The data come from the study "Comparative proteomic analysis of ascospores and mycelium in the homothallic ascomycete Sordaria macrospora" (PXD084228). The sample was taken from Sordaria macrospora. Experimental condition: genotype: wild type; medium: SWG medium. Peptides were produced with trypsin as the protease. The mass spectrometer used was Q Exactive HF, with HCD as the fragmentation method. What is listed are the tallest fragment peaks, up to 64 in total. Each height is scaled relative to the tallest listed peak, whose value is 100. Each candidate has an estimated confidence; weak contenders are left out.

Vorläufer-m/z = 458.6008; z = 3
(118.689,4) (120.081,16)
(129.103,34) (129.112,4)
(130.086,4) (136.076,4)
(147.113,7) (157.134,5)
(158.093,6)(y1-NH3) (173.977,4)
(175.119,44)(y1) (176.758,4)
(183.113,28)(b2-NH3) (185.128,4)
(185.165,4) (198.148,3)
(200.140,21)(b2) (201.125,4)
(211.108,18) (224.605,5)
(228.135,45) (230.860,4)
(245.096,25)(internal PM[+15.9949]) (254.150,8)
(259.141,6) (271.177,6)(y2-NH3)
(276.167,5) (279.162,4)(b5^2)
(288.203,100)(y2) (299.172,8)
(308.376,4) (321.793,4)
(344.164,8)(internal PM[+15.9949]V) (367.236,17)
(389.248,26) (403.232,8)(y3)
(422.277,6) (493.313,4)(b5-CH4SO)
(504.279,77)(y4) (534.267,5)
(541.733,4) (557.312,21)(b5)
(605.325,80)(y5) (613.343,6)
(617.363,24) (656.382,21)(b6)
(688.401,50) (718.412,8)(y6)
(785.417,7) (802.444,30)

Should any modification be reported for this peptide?
Yes, modified as follows: oxidation on M5.

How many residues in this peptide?
Residues: 12.

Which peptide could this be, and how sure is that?
AKLPM[+15.9949]VITTDLR
Chance of being right: 99%
Could also be: none

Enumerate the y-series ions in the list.
y1, y2, y3, y4, y5 and y6.

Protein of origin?
Probable electron transfer flavoprotein subunit beta (SMACR_04787, A0A8S9A5B2), residues 241 to 252.